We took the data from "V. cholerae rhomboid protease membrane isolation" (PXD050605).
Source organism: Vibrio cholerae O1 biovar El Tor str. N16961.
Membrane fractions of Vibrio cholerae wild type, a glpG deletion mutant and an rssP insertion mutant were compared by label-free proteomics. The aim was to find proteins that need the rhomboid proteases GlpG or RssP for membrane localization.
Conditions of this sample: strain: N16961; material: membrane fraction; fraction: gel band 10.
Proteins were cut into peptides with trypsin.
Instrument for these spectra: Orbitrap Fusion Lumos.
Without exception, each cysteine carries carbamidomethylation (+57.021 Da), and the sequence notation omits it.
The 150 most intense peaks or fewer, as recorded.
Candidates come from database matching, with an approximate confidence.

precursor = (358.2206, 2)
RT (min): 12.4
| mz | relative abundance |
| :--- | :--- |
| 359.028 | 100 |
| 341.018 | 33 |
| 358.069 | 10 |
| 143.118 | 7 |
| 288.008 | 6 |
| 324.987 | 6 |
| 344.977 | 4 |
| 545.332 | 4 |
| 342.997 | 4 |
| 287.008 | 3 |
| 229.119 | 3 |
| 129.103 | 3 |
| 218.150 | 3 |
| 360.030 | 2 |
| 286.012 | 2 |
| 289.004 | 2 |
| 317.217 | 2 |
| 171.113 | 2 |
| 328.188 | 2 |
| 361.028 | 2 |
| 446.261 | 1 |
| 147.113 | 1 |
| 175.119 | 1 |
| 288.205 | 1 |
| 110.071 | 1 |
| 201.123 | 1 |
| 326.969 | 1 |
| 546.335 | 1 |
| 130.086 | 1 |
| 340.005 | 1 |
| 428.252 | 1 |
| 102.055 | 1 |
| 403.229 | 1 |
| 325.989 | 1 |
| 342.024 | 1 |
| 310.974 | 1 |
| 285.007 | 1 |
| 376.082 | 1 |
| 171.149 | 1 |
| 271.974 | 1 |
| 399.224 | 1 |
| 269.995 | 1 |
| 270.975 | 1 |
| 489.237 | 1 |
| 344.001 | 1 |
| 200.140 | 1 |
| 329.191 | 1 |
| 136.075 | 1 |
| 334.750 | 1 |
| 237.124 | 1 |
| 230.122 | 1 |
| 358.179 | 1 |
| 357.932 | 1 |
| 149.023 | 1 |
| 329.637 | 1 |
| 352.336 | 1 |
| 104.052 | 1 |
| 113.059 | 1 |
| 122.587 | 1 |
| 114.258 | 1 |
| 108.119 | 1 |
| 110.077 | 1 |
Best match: AVVEVAK
P(correct): 99%
Could also be: none close
Mods: none; Elemental formula: C32H58N8O10; Calculated monoisotopic mass: 714.4276 Da; Precursor error: -1.3 ppm; Explained intensity: 13%; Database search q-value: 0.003; Species: Vibrio cholerae; Precursor neutral mass: 714.427 Da
Marked peaks:
102.055	immonium E
129.103	y1-H2O
130.086	y1-NH3
143.118	a2
147.113	y1
171.113	b2
200.140	y2-H2O
201.123	y2-NH3
218.150	y2
317.217	y3
328.188	int. VVE
329.191	int. VVE 13C
399.224	b4
428.252	y4-H2O
446.261	y4
545.332	y5
546.335	y5 13C